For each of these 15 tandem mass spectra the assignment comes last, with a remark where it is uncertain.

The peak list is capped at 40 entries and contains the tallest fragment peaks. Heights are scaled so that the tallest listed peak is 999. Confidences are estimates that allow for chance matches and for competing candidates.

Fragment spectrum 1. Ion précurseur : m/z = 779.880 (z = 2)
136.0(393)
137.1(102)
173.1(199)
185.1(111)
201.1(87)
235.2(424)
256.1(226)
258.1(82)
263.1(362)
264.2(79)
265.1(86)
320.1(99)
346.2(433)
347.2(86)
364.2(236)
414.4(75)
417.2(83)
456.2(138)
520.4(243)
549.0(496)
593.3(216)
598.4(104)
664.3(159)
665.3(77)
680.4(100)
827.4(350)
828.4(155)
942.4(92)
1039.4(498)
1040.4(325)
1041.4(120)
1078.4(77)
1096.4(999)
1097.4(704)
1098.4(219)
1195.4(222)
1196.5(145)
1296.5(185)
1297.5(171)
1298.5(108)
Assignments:
mz,ion
185.1,y1
256.1,y2
456.2,y4
593.3,y5
664.3,y6
827.4,y7
414.4,y7++
942.4,y8
1039.4,y9
1096.4,y10
549.0,y10++
1195.4,y11
598.4,y11++
1296.5,y12
263.1,b2
364.2,b3
1078.4,y10-H2O
346.2,b3-H2O
235.2,a2
520.4,b5 or y9++
136.0,imm(Y)
665.3,y6 M+1
828.4,y7 M+1
1040.4,y9 M+1
1097.4,y10 M+1
1196.5,y11 M+1
1297.5,y12 M+1
ID: VYTVGPDYAHAEAR(+10)
Est. probability: 99%
Other candidates: n/a
Mods: a heavy SILAC label on R14
Neutral mass: 1557.745 Da
Order taken from the database: V1-Y2, A11-E12

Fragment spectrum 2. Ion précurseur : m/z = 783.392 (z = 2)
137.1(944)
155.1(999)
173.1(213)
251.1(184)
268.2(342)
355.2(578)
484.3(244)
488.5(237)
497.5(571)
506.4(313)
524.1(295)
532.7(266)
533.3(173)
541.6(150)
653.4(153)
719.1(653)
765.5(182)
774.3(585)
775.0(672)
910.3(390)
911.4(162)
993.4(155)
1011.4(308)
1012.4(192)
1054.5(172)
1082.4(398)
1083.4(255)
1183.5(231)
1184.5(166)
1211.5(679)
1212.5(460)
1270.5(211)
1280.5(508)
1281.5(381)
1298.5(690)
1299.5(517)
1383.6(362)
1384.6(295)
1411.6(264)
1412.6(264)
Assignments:
mz,ion
155.1,y1
268.2,y2
355.2,y3
484.3,y4
719.1,y12++
524.1,b4
653.4,b5
910.3,b7
1011.4,b8
506.4,b8++
1082.4,b9
541.6,b9++
1211.5,b10
1298.5,b11
1411.6,b12
137.1,y1-H2O
251.1,y2-NH3
993.4,b8-H2O
532.7,b9-H2O++
1280.5,b11-H2O
1054.5,a9
1183.5,a10
1270.5,a11
774.3,parent-H2O++
911.4,b7 M+1
1012.4,b8 M+1
1083.4,b9 M+1
1212.5,b10 M+1
1281.5,b11-H2O M+1
1299.5,b11 M+1
1412.6,b12 M+1
ID: ELR(+10)DEEQTAESIK(+8)
Est. probability: 99%
Other candidates: n/a
Mods: a heavy SILAC label on R3 and a heavy SILAC label on K13
From protein: DNA replication licensing factor MCM6 (MCM6, Q14566)
Neutral mass: 1564.769 Da
Order taken from the database: L2-D4, E6-Q7

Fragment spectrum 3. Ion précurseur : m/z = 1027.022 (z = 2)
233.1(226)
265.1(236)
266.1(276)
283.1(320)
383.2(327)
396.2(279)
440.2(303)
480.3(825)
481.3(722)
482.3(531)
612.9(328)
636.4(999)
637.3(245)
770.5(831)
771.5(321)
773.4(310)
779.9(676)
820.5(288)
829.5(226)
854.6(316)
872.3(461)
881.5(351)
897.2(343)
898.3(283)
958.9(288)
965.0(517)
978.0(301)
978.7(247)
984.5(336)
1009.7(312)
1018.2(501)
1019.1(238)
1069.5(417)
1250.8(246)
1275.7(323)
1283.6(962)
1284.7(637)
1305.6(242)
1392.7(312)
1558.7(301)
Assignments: none made
ID: no reliable match
Neutral mass: 2052.029 Da

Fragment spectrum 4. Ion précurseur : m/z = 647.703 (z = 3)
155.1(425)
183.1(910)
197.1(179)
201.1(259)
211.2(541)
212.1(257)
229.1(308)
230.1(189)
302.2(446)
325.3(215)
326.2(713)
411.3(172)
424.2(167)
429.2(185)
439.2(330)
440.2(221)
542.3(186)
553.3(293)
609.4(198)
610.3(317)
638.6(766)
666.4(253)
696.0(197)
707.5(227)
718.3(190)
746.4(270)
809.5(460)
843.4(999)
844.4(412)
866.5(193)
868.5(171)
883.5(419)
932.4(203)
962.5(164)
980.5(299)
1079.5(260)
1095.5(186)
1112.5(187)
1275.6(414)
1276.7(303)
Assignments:
mz,ion
155.1,y1
302.2,y2
609.4,y5
746.4,y6
843.4,y7
980.5,y8
1079.5,y9
1275.6,y11
638.6,y11++
809.5,y14++
610.3,y16+++
211.2,b2
439.2,b4
666.4,b6
183.1,a2
411.3,a4
844.4,y7 M+1
1276.7,y11 M+1
ID: LPLDINPVVHPHGHIFK(+8)
Est. probability: 99%
Other candidates: n/a
Mods: a heavy SILAC label on K17
From protein: Tubulin--tyrosine ligase-like protein 12 (TTLL12, Q14166)
Neutral mass: 1940.087 Da
Order taken from the database: I5-N6, P7-V8, G13-I15

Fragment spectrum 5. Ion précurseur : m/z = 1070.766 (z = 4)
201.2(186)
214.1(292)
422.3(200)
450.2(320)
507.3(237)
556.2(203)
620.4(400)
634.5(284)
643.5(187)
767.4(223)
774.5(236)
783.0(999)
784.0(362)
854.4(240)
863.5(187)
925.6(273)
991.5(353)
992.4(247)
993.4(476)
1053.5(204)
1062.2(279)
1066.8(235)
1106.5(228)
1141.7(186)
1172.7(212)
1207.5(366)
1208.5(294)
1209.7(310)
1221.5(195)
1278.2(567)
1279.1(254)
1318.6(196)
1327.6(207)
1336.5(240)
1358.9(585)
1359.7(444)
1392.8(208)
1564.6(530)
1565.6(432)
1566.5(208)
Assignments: none made
ID: not identified
Neutral mass: 4279.035 Da

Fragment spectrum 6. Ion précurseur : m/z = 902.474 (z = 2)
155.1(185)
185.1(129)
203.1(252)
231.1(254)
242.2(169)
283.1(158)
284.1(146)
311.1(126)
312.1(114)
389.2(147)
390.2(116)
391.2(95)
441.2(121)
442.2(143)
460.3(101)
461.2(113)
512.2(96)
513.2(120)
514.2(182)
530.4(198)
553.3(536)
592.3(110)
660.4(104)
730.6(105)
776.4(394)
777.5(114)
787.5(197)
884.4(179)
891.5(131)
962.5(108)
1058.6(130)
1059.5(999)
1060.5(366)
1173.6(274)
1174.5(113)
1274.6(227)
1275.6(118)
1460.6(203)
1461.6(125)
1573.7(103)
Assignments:
mz,ion
185.1,y1
553.3,y5
776.4,y7
891.5,y8
962.5,y9
1059.5,y10
1173.6,y11
1274.6,y12
1460.6,y14
1573.7,y15
787.5,y15++
231.1,b2
512.2,b5-H2O
513.2,b5-NH3
203.1,a2
530.4,b5 or y10++
777.5,y7 M+1
1060.5,y10 M+1
1174.5,y11 M+1
1275.6,y12 M+1
1461.6,y14 M+1
ID: VMLGETNPADSK(+8)PGTIR(+10)
Est. probability: 99%
Other candidates: n/a
Mods: a heavy SILAC label on K12 and a heavy SILAC label on R17
Neutral mass: 1802.933 Da
Order taken from the database: V1-M2, G4-E5, S11-K12, P13-I16

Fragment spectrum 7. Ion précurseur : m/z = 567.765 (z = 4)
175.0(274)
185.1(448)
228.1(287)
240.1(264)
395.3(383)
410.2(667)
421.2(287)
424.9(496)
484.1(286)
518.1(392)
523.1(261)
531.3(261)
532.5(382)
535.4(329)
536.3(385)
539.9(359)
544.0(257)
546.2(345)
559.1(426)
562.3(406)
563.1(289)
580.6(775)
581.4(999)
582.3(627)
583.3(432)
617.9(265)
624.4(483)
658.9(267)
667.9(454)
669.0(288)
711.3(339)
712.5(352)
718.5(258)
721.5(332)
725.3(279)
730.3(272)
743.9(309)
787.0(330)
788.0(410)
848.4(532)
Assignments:
mz,ion
185.1,y1
410.2,y4
582.3,y6
711.3,y7
848.4,y8
424.9,y8++
580.6,y11++
624.4,y12++
667.9,y13++
718.5,y14++
228.1,b2
658.9,y13-H2O++
ID: VQQSSESSTSSPSQHEATPGAR(+10)
Est. probability: 99%
Other candidates: n/a
Mods: a heavy SILAC label on R22
Neutral mass: 2267.031 Da
Order taken from the database: V1-Q2, Q3-S8, P12-Q14, A17-T18, P19-A21

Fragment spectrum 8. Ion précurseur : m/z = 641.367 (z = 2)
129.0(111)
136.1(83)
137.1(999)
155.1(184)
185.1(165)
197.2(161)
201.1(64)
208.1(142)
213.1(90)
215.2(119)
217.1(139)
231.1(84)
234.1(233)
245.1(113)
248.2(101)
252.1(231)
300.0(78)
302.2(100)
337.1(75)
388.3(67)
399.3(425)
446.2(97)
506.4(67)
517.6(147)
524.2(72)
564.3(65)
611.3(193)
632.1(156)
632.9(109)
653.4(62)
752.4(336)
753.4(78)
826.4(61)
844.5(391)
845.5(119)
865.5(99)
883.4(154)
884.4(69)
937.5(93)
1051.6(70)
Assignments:
mz,ion
155.1,y1
399.3,y3
611.3,y5
844.5,y7
1051.6,y9
231.1,b2
883.4,b8
564.3,b10++
137.1,y1-H2O
826.4,y7-H2O
213.1,b2-H2O
653.4,b6-H2O
865.5,b8-H2O
302.2,y2 or b3
845.5,y7 M+1
884.4,b8 M+1
ID: ETAK(+8)PK(+8)PDPFK(+8)
Est. probability: 99%
Other candidates: n/a
Mods: a heavy SILAC label on K4, a heavy SILAC label on K6 and a heavy SILAC label on K11
From protein: A-kinase anchor protein 8 (AKAP8, O43823)
Neutral mass: 1280.719 Da
Order taken from the database: E1-T2, A3-K4, P5-K6, P7-D8, P9-F10

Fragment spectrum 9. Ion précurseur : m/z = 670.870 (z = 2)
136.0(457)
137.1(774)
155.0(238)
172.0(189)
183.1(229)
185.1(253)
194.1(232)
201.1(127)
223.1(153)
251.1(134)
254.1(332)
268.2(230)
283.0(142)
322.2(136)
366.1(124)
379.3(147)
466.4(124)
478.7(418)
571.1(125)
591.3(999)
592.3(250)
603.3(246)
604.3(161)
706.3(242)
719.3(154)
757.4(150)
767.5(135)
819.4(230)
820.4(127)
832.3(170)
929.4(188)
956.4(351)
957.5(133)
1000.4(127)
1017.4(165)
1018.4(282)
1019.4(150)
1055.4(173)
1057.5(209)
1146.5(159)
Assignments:
mz,ion
185.1,y1
322.2,y2
591.3,y5
706.3,y6
819.4,y7
956.4,y8
478.7,y8++
201.1,b2
183.1,b2-H2O
254.1,b3-H2O
592.3,y5 M+1
820.4,y7 M+1
957.5,y8 M+1
ID: VTAIHIDPATHR(+10)
Est. probability: 99%
Other candidates: n/a
Mods: a heavy SILAC label on R12
From protein: Fatty acid synthase (FASN, P49327)
Neutral mass: 1339.725 Da
Order taken from the database: V1-T2, A3-I4, P8-T10

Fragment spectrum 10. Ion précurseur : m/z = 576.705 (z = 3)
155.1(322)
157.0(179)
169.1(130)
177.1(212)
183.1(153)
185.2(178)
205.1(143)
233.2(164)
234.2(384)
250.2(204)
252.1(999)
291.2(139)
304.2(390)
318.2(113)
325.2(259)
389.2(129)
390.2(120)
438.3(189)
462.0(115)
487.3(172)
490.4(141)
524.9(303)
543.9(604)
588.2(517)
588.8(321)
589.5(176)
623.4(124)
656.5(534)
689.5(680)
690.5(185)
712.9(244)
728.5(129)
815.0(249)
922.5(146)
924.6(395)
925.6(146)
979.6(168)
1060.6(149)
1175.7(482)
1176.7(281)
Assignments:
mz,ion
155.1,y1
252.1,y2
183.1,y3++
689.5,y6
922.5,y8
462.0,y8++
979.6,y9
490.4,y9++
1175.7,y11
588.2,y11++
656.5,y12++
438.3,y12+++
712.9,y13++
524.9,y14+++
815.0,y15++
543.9,y15+++
157.0,b2
304.2,b3
389.2,a4
690.5,y6 M+1
1176.7,y11 M+1
ID: VGFLK(+8)PVGPK(+8)PINLPK(+8)
Est. probability: 99%
Other candidates: n/a
Mods: a heavy SILAC label on K5, a heavy SILAC label on K10 and a heavy SILAC label on K16
From protein: FYN-binding protein 1 (FYB1, O15117)
Neutral mass: 1727.093 Da
Order taken from the database: P6-V7, P9-K10, P11-N13

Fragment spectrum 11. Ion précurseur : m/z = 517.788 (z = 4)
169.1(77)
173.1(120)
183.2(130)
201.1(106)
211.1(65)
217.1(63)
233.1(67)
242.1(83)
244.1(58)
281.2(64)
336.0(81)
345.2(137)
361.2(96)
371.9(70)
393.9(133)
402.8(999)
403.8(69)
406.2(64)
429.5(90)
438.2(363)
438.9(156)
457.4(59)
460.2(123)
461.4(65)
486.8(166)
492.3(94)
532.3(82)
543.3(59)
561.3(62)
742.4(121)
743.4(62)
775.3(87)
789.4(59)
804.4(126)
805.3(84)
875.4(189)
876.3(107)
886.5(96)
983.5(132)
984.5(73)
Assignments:
mz,ion
532.3,y4
742.4,y6
371.9,y6++
886.5,y8
983.5,y9
492.3,y9++
361.2,b3
460.2,b4
561.3,b5
281.2,b5++
345.2,b6++
804.4,b7
402.8,b7++
875.4,b8
438.2,b8++
486.8,b9++
743.4,y6 M+1
805.3,b7 M+1
876.3,b8 M+1
984.5,y9 M+1
ID: R(+10)GHVTQDAPIPGSPLYTIK(+8)
Est. probability: 99%
Other candidates: n/a
Mods: a heavy SILAC label on R1 and a heavy SILAC label on K19
From protein: 116 kDa U5 small nuclear ribonucleoprotein component (EFTUD2, Q15029)
Neutral mass: 2067.123 Da
Order taken from the database: R1-H3, G12-S13, P14-L15, Y16-K19

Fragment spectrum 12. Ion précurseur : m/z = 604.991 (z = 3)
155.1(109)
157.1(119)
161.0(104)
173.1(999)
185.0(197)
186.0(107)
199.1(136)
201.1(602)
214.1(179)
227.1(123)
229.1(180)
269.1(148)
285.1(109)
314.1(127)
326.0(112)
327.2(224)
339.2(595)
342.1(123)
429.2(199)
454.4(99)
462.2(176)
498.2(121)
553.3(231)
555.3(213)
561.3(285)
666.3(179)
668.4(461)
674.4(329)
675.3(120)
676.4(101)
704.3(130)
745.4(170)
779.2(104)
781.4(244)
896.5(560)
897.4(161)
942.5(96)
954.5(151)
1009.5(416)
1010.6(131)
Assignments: none made
ID: unidentified
Neutral mass: 1811.951 Da

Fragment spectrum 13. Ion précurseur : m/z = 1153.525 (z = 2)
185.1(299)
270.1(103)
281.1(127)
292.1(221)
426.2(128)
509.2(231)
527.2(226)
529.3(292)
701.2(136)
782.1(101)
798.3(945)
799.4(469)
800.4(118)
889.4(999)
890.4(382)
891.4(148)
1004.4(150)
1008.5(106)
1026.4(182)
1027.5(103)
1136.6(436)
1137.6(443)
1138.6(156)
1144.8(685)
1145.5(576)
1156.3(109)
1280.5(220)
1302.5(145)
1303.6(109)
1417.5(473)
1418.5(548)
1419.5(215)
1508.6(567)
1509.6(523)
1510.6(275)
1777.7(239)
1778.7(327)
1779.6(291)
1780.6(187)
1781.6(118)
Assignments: none made
ID: no reliable match
Neutral mass: 2305.035 Da

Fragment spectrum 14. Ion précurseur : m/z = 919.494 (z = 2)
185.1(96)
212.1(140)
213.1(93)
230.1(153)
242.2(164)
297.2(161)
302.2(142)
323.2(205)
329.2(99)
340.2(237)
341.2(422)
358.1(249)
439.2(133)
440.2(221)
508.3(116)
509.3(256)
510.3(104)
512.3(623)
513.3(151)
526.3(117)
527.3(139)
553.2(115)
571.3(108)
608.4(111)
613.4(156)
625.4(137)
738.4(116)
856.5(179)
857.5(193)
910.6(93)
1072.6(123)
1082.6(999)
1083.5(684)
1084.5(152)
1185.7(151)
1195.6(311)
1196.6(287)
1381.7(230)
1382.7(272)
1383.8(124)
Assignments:
mz,ion
302.2,y2
512.3,y4
613.4,y5
856.5,y8
1082.6,y10
1195.6,y11
1381.7,y13
230.1,b2
358.1,b3
212.1,b2-H2O
340.2,b3-H2O
341.2,b3-NH3
439.2,b4-H2O
440.2,b4-NH3
526.3,b5-H2O
527.3,b5-NH3
625.4,b6-H2O
738.4,b7-H2O
910.6,parent-H2O++
513.3,y4 M+1
1083.5,y10 M+1
1196.6,y11 M+1
ID: QTQVSVLPEGGETPLFK(+8)
Est. probability: 99%
Other candidates: n/a
Mods: a heavy SILAC label on K17
From protein: Gelsolin (GSN, P06396)
Neutral mass: 1836.973 Da
Order taken from the database: Q1-T2, S5-V6, P8-E9, G10-E12, P14-L15, F16-K17

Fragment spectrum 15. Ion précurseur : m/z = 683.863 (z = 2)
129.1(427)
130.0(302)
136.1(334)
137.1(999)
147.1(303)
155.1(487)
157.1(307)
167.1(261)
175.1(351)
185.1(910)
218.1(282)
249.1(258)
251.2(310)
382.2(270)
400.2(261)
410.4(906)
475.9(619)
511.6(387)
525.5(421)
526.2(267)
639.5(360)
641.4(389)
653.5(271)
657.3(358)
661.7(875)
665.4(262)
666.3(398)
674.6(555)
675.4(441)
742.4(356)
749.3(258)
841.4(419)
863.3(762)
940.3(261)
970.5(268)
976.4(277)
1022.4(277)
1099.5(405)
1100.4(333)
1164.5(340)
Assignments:
mz,ion
185.1,y1
400.2,y4
657.3,y7
841.4,y9
970.5,y10
1099.5,y11
526.2,b4
167.1,y1-H2O
382.2,y4-H2O
674.6,parent-H2O++
1100.4,y11 M+1
ID: TR(+10)EEALSGLAGSR(+10)
Est. probability: 99%
Other candidates: n/a
Mods: a heavy SILAC label on R2 and a heavy SILAC label on R13
From protein: E3 ubiquitin-protein ligase RNF10 (RNF10, Q8N5U6)
Neutral mass: 1365.711 Da
Order taken from the database: T1-R2, A5-L6, S7-L9, A10-S12

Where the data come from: Source organism: Homo sapiens. What were the spectra measured on? Orbitrap Fusion. Fragment tolerance: 0.5 m/z.